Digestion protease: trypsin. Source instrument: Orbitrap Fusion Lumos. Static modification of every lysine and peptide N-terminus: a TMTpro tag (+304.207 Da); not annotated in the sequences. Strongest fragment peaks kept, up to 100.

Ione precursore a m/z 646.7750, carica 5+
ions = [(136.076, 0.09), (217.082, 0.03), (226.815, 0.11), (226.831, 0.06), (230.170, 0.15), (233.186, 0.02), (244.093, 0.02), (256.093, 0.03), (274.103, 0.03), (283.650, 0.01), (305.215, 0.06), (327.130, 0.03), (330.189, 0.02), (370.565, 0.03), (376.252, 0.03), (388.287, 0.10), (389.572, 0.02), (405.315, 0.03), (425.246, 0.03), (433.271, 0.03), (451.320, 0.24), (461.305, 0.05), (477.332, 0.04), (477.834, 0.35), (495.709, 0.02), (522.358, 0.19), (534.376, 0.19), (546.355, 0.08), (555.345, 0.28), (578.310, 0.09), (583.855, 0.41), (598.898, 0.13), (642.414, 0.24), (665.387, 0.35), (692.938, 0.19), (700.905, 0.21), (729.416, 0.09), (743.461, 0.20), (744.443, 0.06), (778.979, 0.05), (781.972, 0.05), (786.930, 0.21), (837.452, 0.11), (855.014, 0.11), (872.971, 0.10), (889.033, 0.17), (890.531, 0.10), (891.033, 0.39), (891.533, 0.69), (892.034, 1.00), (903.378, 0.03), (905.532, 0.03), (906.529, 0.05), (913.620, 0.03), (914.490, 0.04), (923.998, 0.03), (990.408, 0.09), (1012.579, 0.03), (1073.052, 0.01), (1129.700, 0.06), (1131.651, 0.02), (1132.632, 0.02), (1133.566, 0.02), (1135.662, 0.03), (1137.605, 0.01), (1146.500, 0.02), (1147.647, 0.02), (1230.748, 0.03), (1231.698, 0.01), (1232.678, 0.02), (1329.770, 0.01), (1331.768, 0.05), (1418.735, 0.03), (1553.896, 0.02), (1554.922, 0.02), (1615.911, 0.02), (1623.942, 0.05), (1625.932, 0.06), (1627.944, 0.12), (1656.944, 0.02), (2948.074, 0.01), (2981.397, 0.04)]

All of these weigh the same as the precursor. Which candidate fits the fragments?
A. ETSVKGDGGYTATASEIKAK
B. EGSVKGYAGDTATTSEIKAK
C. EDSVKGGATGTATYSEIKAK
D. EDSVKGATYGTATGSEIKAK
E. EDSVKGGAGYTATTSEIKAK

Choice B (EGSVKGYAGDTATTSEIKAK). Totals of matched b and y ions: 6 for A, 19 for B, 7 for C, 6 for D and 12 for E.

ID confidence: 0.99
Annotated peaks: 136.076 = imm. Y, 217.082 = int DT, 244.093 = int AGD, 256.093 = int GDT-H2O, 274.103 = int GDT, 305.215 = cleaved tag, 451.320 = y1+, 477.834 = y3++, 522.358 = y2+, 534.376 = y4++, 555.345 = b5++, 578.310 = b3+, 583.855 = b6++, 598.898 = y5++, 642.414 = y6++, 665.387 = b7++, 692.938 = y7++, 700.905 = b8++, 729.416 = b9++, 743.461 = y8++, 778.979 = y9++, 786.930 = b10++, 837.452 = b11++, 872.971 = b12++, 906.529 = y12-H2O++, 914.490 = b13-H2O++, 1073.052 = b16-H2O++, 1329.770 = b7+